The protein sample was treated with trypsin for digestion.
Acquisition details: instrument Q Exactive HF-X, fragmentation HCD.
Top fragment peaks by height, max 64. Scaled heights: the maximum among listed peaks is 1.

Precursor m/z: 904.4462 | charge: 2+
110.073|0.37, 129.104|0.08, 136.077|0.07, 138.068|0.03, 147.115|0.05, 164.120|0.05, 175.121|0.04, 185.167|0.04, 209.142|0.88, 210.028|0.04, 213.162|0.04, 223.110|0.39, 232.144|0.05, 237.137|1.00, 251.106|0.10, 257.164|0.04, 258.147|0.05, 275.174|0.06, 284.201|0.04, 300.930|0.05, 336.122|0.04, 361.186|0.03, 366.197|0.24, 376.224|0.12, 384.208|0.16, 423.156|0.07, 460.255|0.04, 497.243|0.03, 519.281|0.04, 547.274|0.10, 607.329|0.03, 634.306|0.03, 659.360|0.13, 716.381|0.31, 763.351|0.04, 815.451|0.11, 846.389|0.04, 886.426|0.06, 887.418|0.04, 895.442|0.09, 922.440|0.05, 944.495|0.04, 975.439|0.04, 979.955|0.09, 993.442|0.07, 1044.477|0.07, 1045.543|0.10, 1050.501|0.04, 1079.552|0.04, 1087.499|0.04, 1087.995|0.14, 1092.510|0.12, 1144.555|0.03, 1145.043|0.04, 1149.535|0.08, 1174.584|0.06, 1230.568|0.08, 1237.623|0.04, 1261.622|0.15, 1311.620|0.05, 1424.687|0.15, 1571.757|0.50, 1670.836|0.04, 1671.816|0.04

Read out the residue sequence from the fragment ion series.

Precursor m/z 904.4462, charge 2+, neutral mass 1806.878 Da.

The y ladder begins at 19.018 (water plus a proton) and is read from the C-terminus:
y1 147.115: +128.097 = K
y2 275.174: +128.059 = Q
y3 376.224: +101.050 = T
y5 659.360: +283.136 = perhaps P + W (order unknown)
y6 716.381: +57.021 = G
y7 815.451: +99.070 = V
y8 944.495: +129.044 = E
y9 1045.543: +101.048 = T
y10 1174.584: +129.041 = E
y11 1261.622: +87.038 = S
y12 1424.687: +163.065 = Y
y13 1571.757: +147.070 = F
y14 1670.836: +99.079 = V
Gap between the last y ion and the whole peptide (MH+): 137.05 = H

Series: b; read from: N-terminus; start: a proton (1.007):
b2 237.137: +236.130 = perhaps H + V (order unknown)
b3 384.208: +147.071 = F
b4 547.274: +163.066 = Y
b5 634.306: +87.032 = S
b6 763.351: +129.045 = E
b8 993.442: +230.091 = perhaps E + T, or M + V (order unknown)
b9 1092.510: +99.068 = V
b10 1149.535: +57.025 = G

That gives HVFYSETEVG<gap 283.136>TQK; these steps do not settle the rest.

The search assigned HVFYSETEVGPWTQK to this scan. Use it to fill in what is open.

Gap 283.136 -> PW (283.132)
The peptide's calculated mass is 1806.858 Da.

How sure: 99%
Fragment ions: imm H = 110.073, y1-H2O = 129.104, imm Y = 136.077, y1 = 147.115, a2 = 209.142, YS-CO internal = 223.110, b2 = 237.137, YS internal = 251.106, y2-H2O = 257.164, y2-NH3 = 258.147, y2 = 275.174, b3-H2O = 366.197, y3 = 376.224, b3 = 384.208, VFYS internal = 497.243, a4 = 519.281, b4 = 547.274, b5 = 634.306, y5 = 659.360, y6 = 716.381, b6 = 763.351, y7 = 815.451, b7-H2O = 846.389, parent-H2O 2+ = 895.442, y8 = 944.495, b8-H2O = 975.439, b8 = 993.442, y9 = 1045.543, b9 = 1092.510, b10 = 1149.535, y10 = 1174.584, y11 = 1261.622, y12 = 1424.687, y13 = 1571.757, y14 = 1670.836